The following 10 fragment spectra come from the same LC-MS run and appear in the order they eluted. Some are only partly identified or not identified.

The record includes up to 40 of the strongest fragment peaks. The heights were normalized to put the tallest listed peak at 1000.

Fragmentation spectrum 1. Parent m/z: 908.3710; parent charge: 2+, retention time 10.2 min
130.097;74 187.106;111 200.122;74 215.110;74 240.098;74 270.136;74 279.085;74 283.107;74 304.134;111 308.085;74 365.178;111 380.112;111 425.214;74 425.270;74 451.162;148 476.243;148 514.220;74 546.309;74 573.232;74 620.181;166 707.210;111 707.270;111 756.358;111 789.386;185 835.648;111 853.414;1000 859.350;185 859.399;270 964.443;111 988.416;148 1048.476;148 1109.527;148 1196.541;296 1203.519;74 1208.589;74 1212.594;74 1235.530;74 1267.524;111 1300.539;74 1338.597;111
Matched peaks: 756.358 [y_6], 853.414 [y_7 +P], 1109.527 [y_9 +QQ], 620.181 [b_5], 707.210 [b_6 +S], 964.443 [y_8-NH3], 451.162 [b_4-H3PO4], 283.107 [a_2]
First choice: M[+15.9949]YS[+79.9663]AASQQPM[+15.9949]DYALK
Confidence in the match: 0.75
Other possibilities: M[+15.9949]Y[+79.9663]SAASQQPM[+15.9949]DYALK (confidence 0.15)
The doubt is over which residue is modified.

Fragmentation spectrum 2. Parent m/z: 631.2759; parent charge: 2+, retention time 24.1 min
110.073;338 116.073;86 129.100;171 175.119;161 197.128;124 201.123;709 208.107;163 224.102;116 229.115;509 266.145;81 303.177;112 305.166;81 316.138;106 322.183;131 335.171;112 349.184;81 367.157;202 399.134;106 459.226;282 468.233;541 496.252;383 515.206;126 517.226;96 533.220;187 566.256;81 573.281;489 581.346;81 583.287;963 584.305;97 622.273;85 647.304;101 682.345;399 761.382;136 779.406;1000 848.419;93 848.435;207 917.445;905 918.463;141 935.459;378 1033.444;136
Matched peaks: 175.119 [y_1 +R], 322.183 [y_2 +F], 496.252 [y_4 +SS], 583.287 [y_5 +S], 682.345 [y_6 +V], 779.406 [y_7 +P], 1033.444 [y_9 +SS[+79.9663]], 517.226 [y_9(2+)], 229.115 [b_2 +DL], 305.166 [y_2-NH3], 566.256 [y_5-NH3], 761.382 [y_7-H2O], 848.419 [y_8-H3PO4], 935.459 [y_9-H3PO4], 468.233 [y_9-H3PO4(2+)], 201.123 [a_2], 622.273 [prec-H2O(2+)], 197.128 [internal PV]
First choice: DLSS[+79.9663]PVSSSFR
Confidence in the match: 0.98
Other possibilities: -
Matched intensity: 58%

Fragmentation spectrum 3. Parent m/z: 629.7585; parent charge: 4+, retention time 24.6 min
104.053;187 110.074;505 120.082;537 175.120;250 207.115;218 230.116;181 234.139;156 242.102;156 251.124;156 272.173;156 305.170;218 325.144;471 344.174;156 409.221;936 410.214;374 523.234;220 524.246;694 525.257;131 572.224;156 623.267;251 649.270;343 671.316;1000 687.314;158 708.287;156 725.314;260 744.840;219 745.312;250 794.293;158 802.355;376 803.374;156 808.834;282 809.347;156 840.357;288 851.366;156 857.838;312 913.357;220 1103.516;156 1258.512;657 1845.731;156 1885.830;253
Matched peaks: 175.120 [y_1 +R], 409.221 [y_3 +SF], 524.246 [y_4 +D], 671.316 [y_5 +F], 802.355 [y_6 +M], 523.234 [b_5], 857.838 [b_16(2+)], 572.224 [b_16(3+)], 325.144 [b_7-H3PO4(2+)], 808.834 [b_16-H3PO4(2+)], 1258.512 [prec(2+)], 104.053 [imm. M], 110.074 [imm. H], 120.082 [imm. F]
First choice: HGRGDGS[+79.9663]PSRDGPDDQMFDSFR
Confidence in the match: 0.85
Other possibilities: other (confidence 0.15)
Matched intensity: 56%

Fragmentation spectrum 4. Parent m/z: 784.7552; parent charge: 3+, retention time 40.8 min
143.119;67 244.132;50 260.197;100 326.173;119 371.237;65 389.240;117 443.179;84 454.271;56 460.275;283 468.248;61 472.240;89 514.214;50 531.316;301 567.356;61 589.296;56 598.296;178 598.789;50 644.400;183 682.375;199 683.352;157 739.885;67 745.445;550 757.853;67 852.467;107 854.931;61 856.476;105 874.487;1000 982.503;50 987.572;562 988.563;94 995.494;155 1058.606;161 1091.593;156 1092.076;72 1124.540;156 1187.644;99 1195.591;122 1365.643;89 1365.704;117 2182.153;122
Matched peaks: 260.197 [y_2 +LK], 389.240 [y_3 +E], 460.275 [y_4 +A], 531.316 [y_5 +A], 644.400 [y_6 +L], 745.445 [y_7 +T], 874.487 [y_8 +E], 987.572 [y_9 +I], 1058.606 [y_10 +A], 1187.644 [y_11 +E], 2182.153 [y_20], 1091.593 [y_20(2+)], 852.467 [b_8], 1365.704 [b_13], 683.352 [b_13(2+)], 739.885 [b_14(2+) +I], 854.931 [b_16(2+) +ET], 982.503 [b_19(2+) +LAA], 856.476 [y_8-H2O], 143.119 [a_2], 326.173 [internal PLD], 443.179 [internal PSEE], 472.240 [internal DKLD], 514.214 [internal PSEEA], 682.375 [internal PLDKLD]
First choice: GLPLDKLDPSEEAIETLAAELK
Confidence in the match: 0.99
Other possibilities: -
Matched intensity: 79%

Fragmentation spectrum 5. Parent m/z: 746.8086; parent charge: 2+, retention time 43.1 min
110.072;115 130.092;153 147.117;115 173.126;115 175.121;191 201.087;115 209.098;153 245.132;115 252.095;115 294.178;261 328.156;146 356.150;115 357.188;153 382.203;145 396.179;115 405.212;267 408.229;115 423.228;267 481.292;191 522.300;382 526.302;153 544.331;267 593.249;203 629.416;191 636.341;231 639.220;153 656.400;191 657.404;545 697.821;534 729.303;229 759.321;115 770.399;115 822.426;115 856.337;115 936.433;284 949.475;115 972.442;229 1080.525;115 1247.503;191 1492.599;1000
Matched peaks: 294.178 [y_2 +FK], 423.228 [y_3 +E], 522.300 [y_4 +V], 636.341 [y_5 +N], 822.426 [y_6 +W], 1080.525 [y_9 +GSN], 1247.503 [y_10 +S[+79.9663]], 405.212 [y_3-H2O], 759.321 [b_8-H3PO4], 972.442 [b_10-H3PO4], 697.821 [prec-H3PO4(2+)]
First choice: SSAS[+79.9663]GSNWNVEFK
Confidence in the match: 0.70
Other possibilities: S[+79.9663]SASGSNWNVEFK (confidence 0.15); SS[+79.9663]ASGSNWNVEFK (confidence 0.10)
The doubt is over which residue is modified.

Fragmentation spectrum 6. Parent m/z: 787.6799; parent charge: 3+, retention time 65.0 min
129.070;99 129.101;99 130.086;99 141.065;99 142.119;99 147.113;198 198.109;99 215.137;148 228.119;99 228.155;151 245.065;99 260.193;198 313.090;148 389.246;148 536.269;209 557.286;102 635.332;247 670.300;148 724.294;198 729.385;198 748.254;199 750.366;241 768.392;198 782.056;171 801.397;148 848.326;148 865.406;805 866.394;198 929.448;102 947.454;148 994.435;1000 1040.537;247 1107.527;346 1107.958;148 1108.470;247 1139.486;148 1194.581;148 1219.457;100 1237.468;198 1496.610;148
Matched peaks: 147.113 [y_1 +K], 260.193 [y_2 +I], 389.246 [y_3 +E], 536.269 [y_4 +M[+15.9949]], 635.332 [y_5 +V], 750.366 [y_6 +D], 865.406 [y_7 +D], 994.435 [y_8 +E], 1107.527 [y_9 +L], 866.394 [b_7], 1496.610 [b_13], 1107.958 [b_19(2+)], 129.101 [y_1-H2O], 130.086 [y_1-NH3], 801.397 [y_7-CH4SO], 768.392 [b_7-H3PO4], 1237.468 [b_11-NH3]
First choice: LNLDRS[+79.9663]SGDESLEDDVM[+15.9949]EIK
Confidence in the match: 0.40
Other possibilities: LNLDRSS[+79.9663]GDESLEDDVM[+15.9949]EIK (confidence 0.40); LNLDRSSGDES[+79.9663]LEDDVM[+15.9949]EIK (confidence 0.15)
The doubt is over which residue is modified.

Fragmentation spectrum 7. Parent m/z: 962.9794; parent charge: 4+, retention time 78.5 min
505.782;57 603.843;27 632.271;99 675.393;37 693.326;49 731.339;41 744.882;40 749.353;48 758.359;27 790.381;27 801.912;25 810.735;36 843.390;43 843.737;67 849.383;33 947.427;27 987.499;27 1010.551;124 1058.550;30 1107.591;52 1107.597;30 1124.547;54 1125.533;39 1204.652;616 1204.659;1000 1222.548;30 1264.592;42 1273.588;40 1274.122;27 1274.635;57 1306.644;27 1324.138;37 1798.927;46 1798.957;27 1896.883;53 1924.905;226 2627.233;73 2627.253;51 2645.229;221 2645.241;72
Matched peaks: 1010.551 [y_9], 505.782 [y_9(2+)], 1107.597 [y_10 +P], 1204.659 [y_11 +P], 693.326 [b_7], 790.381 [b_8 +P], 1222.548 [b_12], 758.359 [b_15(2+) +PPV], 1896.883 [b_20], 1273.588 [b_26(2+)], 2645.241 [b_27 +V], 1124.547 [b_12-H3PO4], 749.353 [b_15-H2O(2+)], 744.882 [b_16-H3PO4(2+)], 801.912 [b_18-H3PO4(2+)], 1798.927 [b_20-H3PO4], 1264.592 [b_26-H2O(2+)], 2627.233 [b_27-H2O], 1274.122 [b_27-H3PO4(2+)]
First choice: RTGFSSGPPPAS[+79.9663]PPVAGGPVPSSYNTVPPPPDEIQLAK
Confidence in the match: 0.90
Other possibilities: -
Matched intensity: 51%

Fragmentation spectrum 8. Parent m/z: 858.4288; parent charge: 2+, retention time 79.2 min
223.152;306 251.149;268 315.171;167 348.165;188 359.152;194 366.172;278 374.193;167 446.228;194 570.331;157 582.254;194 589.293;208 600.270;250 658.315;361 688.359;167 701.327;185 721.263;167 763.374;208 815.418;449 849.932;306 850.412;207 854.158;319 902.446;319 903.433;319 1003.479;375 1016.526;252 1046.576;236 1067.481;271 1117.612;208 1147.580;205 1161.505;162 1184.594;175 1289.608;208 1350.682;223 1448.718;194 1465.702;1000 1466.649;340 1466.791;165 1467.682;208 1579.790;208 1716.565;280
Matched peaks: 815.418 [y_9], 902.446 [y_10 +S], 1003.479 [y_11 +T], 1350.682 [y_14 +FSL], 1465.702 [y_15 +D], 251.149 [b_2 +HI], 366.172 [b_3 +D], 600.270 [b_5 +FS], 701.327 [y_8-NH3], 348.165 [b_3-H2O], 1184.594 [b_11-H2O], 223.152 [a_2], 849.932 [prec-NH3(2+)]
First choice: HIDFSLTSPFGGGPAGR
Confidence in the match: 0.90
Other possibilities: -
Matched intensity: 42%

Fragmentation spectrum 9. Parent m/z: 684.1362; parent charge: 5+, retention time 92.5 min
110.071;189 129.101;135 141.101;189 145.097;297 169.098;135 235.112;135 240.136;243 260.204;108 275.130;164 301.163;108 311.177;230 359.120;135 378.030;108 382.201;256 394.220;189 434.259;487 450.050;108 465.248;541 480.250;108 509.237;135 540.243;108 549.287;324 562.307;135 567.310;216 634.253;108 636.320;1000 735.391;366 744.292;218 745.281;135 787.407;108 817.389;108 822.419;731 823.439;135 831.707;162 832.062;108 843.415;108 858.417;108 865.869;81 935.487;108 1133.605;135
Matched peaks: 434.259 [y_4], 549.287 [y_5 +D], 636.320 [y_6 +S], 735.391 [y_7 +V], 822.419 [y_8 +S], 935.487 [y_9 +I], 1133.605 [y_11 +PT], 567.310 [y_11(2+)], 787.407 [y_21(3+)], 634.253 [b_7], 129.101 [y_1-H2O], 465.248 [b_6-H3PO4], 141.101 [internal AP-CO], 169.098 [internal AP], 240.136 [internal APA], 509.237 [internal PHHH], 110.071 [imm. H]
First choice: T[+79.9663]APAAAAPTPQPHHHHHHHVAPTISVSDSSLK
Confidence in the match: 0.75
Other possibilities: TAPAAAAPT[+79.9663]PQPHHHHHHHVAPTISVSDSSLK (confidence 0.15)
The doubt is over which residue is modified.

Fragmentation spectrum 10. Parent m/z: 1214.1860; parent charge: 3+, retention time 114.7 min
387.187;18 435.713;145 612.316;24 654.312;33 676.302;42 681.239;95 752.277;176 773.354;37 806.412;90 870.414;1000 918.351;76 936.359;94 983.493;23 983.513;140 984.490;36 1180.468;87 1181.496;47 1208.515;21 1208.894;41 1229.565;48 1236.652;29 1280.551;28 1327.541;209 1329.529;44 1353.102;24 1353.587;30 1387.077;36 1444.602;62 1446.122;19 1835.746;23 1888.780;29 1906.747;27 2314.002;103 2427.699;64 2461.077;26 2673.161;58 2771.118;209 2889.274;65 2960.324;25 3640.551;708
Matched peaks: 676.302 [y_6], 773.354 [y_7 +P], 387.187 [y_7(2+)], 870.414 [y_8 +P], 435.713 [y_8(2+)], 983.493 [y_9 +L], 1236.652 [y_12 +GPV], 2314.002 [y_23], 2461.077 [y_24 +F], 1353.102 [y_26(2+) +PF], 2889.274 [y_28 +PS], 2960.324 [y_29 +A], 681.239 [b_6], 752.277 [b_7 +A], 936.359 [b_9 +PS], 1180.468 [b_11 +PF], 1327.541 [b_12 +F], 1888.780 [b_17], 1329.529 [b_26(2+)], 2771.118 [b_27 +L], 806.412 [y_8-CH4SO], 654.312 [b_7-H3PO4], 918.351 [b_9-H2O], 1229.565 [b_12-H3PO4], 1280.551 [b_26-H3PO4(2+)], 2673.161 [b_27-H3PO4], 1208.515 [prec-NH3(3+)], 3640.551 [prec]
First choice: HVS[+79.9663]GGYAPSPFFPDSDFGGGDDDGPVLPPPAEM[+15.9949]GR
Confidence in the match: 0.90
Other possibilities: -
Matched intensity: 87%

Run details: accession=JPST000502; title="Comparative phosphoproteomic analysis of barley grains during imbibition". Recorded for this sample: organism: Hordeum vulgare; strain: Golden Promise; material: embryo; extract: phosphopeptide enrichment (HAMMOC, titania). Proteins were proteolysed with trypsin. Mass spectrometer used: TripleTOF 5600.